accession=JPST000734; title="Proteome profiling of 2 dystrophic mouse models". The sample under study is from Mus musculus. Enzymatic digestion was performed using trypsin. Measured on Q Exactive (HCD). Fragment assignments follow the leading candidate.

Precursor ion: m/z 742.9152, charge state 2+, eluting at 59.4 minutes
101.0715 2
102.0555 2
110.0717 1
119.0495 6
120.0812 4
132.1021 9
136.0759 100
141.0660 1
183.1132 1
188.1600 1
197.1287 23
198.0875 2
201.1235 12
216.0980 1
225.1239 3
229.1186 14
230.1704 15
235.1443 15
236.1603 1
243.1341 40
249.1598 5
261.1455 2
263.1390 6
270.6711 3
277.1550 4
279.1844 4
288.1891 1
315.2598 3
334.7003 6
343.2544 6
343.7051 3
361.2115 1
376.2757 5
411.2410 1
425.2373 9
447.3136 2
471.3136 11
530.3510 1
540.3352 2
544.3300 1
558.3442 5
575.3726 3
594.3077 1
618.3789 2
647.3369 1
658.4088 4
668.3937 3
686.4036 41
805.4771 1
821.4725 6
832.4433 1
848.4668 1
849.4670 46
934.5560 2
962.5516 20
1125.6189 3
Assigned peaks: [(136.0759, "immonium Y"), (849.4670, "b5+"), (686.4036, "b4+"), (243.1341, "y2-H2O+"), (962.5516, "b6+"), (230.1704, "cleaved tag"), (235.1443, "YV-CO internal"), (229.1186, "VE internal"), (201.1235, "VE-CO internal"), (471.3136, "b2+"), (132.1021, "y1+"), (821.4725, "a5+"), (343.2544, "b1+"), (263.1390, "YV internal"), (249.1598, "YL-CO internal"), (558.3442, "b3+"), (277.1550, "YL internal"), (658.4088, "a4+"), (668.3937, "b4-H2O+"), (1125.6189, "b7+"), (315.2598, "a1+"), (540.3352, "b3-H2O+"), (934.5560, "a6+"), (198.0875, "QS-H2O internal"), (261.1455, "y2+"), (102.0555, "immonium E"), (101.0715, "immonium Q"), (530.3510, "a3+"), (832.4433, "b5-NH3+"), (216.0980, "QS internal")]
Sequence: (tmt)-LQSQYLYVEL
Certainty: secure
Lower-ranked matches: none
Mods: a TMT 6/10/11-plex tag on the N-terminus
Formula: C67[13C]4H110N13[15N]O20
Monoisotopic mass: 1483.8125 Da
Precursor mass error: +2.2 ppm
Explained intensity: 81%
Protein's organism: Mus musculus
Specificity: one end was not made by the enzyme